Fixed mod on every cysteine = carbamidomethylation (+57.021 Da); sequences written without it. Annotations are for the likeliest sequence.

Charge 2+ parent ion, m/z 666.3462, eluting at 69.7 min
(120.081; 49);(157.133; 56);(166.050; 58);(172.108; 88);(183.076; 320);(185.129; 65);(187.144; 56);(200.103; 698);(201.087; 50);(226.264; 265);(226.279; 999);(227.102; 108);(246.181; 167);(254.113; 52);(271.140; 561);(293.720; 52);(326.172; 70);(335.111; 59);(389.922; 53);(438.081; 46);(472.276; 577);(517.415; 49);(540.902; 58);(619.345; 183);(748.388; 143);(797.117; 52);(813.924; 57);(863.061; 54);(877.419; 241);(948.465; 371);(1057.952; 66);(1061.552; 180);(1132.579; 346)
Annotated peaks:
246.18: y2
472.28: y4
619.35: y5
748.39: y6
948.47: y8
1061.55: y9
1132.58: y10
200.10: b2
271.14: b3
183.08: b2-NH3
254.11: b3-NH3
172.11: a2
157.13: AL-CO internal
185.13: AL internal
201.09: AE internal
227.10: PE internal
326.17: PEV internal
120.08: imm(F)
Best match: AQALAEEFPEVK [0.99]
Mods: none; Chemical formula: C60H94N14O20; Theoretical neutral mass: 1330.6769 Da; Precursor error: +0.7 ppm; Matched intensity: 65%; Bonds covered: 7 of 11; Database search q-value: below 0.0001; Protein match: Glutamyl-tRNA reductase (HemA, Q9FPR7); Protein positions: 300-311; Protein's organism: Chlamydomonas reinhardtii; Measured neutral mass: 1330.678 Da; Order not shown by the fragments: A1-Q2, A5-E6, P9-E10, V11-K12

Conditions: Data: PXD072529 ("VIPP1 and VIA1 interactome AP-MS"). The study covers Synechocystis sp. PCC 6803 and Chlamydomonas reinhardtii. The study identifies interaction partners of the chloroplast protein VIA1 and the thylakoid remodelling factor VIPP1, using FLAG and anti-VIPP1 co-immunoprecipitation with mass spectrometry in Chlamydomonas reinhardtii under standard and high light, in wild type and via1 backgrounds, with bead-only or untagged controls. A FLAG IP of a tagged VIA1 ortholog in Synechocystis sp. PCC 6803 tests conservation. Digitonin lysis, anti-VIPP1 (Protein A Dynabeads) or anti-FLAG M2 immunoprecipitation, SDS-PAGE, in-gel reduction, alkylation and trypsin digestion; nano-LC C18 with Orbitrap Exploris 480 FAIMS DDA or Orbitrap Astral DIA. Digestion was done with trypsin. MS2 fragmentation method: HCD.